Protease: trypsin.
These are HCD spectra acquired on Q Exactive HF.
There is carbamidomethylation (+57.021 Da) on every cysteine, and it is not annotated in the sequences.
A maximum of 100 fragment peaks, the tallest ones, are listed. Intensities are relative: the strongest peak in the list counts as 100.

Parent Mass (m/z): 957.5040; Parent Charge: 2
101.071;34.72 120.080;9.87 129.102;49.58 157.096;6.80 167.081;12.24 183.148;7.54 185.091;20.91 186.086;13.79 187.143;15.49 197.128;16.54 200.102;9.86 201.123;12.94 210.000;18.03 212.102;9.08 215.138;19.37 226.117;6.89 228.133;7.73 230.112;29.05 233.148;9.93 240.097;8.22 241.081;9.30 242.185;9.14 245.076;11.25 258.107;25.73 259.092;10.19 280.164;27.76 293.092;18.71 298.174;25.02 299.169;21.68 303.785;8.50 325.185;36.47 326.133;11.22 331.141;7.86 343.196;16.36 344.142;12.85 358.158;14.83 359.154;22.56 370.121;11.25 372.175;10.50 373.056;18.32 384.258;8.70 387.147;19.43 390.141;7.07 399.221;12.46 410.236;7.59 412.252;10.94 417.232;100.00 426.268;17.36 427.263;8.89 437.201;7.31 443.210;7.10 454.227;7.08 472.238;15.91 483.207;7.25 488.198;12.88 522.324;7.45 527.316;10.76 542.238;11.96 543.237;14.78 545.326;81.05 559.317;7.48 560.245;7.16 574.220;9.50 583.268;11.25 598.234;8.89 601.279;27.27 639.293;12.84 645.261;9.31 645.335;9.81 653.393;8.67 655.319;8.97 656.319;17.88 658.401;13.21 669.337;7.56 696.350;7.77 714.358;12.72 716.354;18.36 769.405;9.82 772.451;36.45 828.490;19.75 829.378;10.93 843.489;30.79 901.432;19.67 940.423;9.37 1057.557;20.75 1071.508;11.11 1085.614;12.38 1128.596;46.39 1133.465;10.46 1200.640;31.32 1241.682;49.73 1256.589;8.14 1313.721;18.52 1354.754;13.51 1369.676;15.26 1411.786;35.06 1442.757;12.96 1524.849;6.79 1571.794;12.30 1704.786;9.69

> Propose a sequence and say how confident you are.
LTQEELDELANLKPSLT (near certain)

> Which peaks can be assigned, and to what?
* 417.232 = y4
* 545.326 = y5
* 325.185 = b3-H2O
* 772.451 = y7
* 101.071 = Q immonium
* 1200.640 = y11
* 843.489 = y8
* 280.164 = int(PSL-H2O)
* 601.279 = b5
* 298.174 = int(PSL)
* 359.154 = int(TQE)
* 299.169 = int(LAN)
* 387.147 = int(QEE)
* 215.138 = b2
* 1313.721 = y12
* 426.268 = int(LKPS)
* 197.128 = b2-H2O
* 343.196 = b3
* 472.238 = b4
* 187.143 = a2
* 1369.676 = b12
* 358.158 = int(ELD)
* 1442.757 = y13
* 488.198 = int(TQEE)
* 714.358 = b6
* 399.221 = y4-H2O
* 1085.614 = y10
* 1571.794 = y14
* 583.268 = b5-H2O
* 1071.508 = b9
* 412.252 = int(LANL)
* 527.316 = y5-H2O
* 372.175 = int(EEL)
* 233.148 = y2
* 940.423 = b8-H2O
* 427.263 = int(ANLK)
* 1256.589 = b11
* 696.350 = b6-H2O
* 454.227 = b4-H2O